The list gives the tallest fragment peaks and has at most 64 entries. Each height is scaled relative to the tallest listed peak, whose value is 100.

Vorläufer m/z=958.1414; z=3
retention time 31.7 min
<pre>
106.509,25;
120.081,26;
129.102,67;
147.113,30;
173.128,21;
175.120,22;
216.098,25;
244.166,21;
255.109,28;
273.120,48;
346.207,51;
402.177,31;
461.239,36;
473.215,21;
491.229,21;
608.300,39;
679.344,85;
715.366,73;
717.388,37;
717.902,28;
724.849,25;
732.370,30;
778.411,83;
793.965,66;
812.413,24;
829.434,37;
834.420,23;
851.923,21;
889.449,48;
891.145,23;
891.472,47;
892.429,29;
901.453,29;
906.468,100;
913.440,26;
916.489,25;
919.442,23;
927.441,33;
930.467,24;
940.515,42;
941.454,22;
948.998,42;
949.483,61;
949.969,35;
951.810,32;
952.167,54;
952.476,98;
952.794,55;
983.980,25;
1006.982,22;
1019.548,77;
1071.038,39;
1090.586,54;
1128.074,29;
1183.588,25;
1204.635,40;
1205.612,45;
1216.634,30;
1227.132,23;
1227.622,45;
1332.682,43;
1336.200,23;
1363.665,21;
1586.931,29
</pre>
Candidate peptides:
1) GNTFAQIKTEDKDGYNAIQVAFDAQK, 0.99
Mods: none; Elemental formula: C126H194N34O43; Intensity explained: 51%; From protein: Large ribosomal subunit protein uL3 (rplC, B2UMU0); Location: 33-58; Measured neutral mass: 2871.402 Da; Order taken from the database: G1-T3, Q6-I7, T9-D11, K12-D13, G14-Y15, A24-Q25
Labelled peaks: 906.468 = y8, 952.476 = parent-NH3^3, 679.344 = y6, 778.411 = y7, 1019.548 = y9, 129.102 = y1-H2O, 1090.586 = y10, 346.207 = y3, 273.120 = b3, 889.449 = y8-NH3, 1204.635 = y11, 608.300 = y5, 1071.038 = y19^2, 461.239 = y4, 927.441 = b17^2, 402.177 = b4-H2O, 732.370 = b7, 147.113 = y1, 255.109 = b3-H2O, 120.081 = imm(F), 983.980 = b18^2, 216.098 = internal-NT, 724.849 = b13^2, 1227.132 = y22^2, 834.420 = y15^2, 1006.982 = y18^2, 491.229 = b5, 473.215 = b5-H2O, 1363.665 = b25^2

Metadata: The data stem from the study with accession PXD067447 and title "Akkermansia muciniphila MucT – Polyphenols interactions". Material from Akkermansia muciniphila ATCC BAA-835 was analysed. Sample details: strain: MucT (ATCC BAA-835); material: cells; medium: basal medium; treatment: vehicle control; time: 21 h. Enzyme used for proteolysis: trypsin. Which instrument and fragmentation? Orbitrap Exploris 480 and HCD.